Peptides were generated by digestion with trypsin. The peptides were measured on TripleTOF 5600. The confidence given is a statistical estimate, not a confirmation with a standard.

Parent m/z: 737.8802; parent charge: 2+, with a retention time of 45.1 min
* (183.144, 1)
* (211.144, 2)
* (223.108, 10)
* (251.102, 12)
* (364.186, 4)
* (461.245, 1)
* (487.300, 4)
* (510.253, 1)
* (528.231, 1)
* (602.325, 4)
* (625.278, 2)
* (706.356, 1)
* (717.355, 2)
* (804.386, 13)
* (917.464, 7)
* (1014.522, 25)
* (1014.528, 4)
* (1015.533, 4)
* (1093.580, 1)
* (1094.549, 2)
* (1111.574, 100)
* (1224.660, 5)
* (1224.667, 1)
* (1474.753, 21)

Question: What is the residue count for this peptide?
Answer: Residues: 13.

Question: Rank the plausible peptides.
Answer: SYLPPLSDDQIAR
Match probability: 99%

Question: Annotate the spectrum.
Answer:
* 211.144 = internal LP
* 223.108 = a2
* 251.102 = b2
* 364.186 = b3
* 461.245 = b4
* 487.300 = y4
* 510.253 = internal PPLSD
* 528.231 = internal PLSDD
* 602.325 = y5
* 717.355 = y6
* 804.386 = y7
* 917.464 = y8
* 1014.522 = y9
* 1015.533 = y9 iso1
* 1093.580 = y10-H2O
* 1094.549 = y10-NH3
* 1111.574 = y10
* 1224.660 = y11
* 1474.753 = prec

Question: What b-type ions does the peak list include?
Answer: b2, b3 and b4.